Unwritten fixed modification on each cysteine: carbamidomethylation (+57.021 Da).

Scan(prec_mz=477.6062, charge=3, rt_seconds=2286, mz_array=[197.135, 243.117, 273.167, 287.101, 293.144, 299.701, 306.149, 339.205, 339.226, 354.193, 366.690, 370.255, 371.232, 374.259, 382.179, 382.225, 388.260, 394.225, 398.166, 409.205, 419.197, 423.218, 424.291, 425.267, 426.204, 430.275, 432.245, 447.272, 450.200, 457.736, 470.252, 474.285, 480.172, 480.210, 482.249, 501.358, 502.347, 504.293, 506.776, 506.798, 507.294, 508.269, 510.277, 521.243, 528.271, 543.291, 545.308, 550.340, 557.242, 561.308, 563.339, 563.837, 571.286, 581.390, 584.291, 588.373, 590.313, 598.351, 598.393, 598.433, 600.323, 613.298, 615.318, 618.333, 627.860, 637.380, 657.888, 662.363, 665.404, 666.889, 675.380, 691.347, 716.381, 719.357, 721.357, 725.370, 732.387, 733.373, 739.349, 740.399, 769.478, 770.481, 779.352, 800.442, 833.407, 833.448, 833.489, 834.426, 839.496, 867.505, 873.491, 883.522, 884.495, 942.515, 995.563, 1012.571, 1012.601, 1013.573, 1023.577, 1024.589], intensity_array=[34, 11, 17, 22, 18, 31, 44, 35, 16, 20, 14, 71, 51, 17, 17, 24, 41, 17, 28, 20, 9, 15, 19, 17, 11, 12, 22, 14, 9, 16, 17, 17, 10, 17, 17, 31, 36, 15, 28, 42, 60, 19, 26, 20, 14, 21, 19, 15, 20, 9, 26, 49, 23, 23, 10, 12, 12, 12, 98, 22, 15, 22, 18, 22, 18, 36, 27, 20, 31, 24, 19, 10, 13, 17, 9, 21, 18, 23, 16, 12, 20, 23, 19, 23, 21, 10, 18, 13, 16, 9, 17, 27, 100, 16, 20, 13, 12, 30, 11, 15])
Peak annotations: 884.495: y8+, 598.393: y5+, 371.232: y3-NH3+, 306.149: b3+, 506.798: y9++, 388.260: y3+, 339.205: internal PIQ, 299.701: y5++, 563.339: y10++, 287.101: internal DGN, 833.407: b8+, 662.363: b6+, 995.563: y9-NH3+, 769.478: y7+, 627.860: y11-H2O++, 1012.571: y9+
Candidates:
#1 TGFLKDGNPIQLK, 99%
PTMs: none | Molecular formula: C65H107N17O19 | Calculated mass: 1429.7929 Da | Precursor error: +2.7 ppm | Share of listed intensity explained: 27% | Observed mass: 1429.797 Da | Residues whose order the peaks leave open: T1-F3, G7-N8, P9-I10, Q11-K13

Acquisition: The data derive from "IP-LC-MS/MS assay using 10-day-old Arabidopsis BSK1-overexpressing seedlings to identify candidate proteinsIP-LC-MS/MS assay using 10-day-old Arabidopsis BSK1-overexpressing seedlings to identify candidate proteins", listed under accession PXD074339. The biological material was derived from Arabidopsis thaliana. Experimental condition: material: seedlings; time: 10 days; extract: anti-GFP immunoprecipitation. Cleaved with trypsin. Tandem mass spectra were obtained on timsTOF Pro by means of CID fragmentation.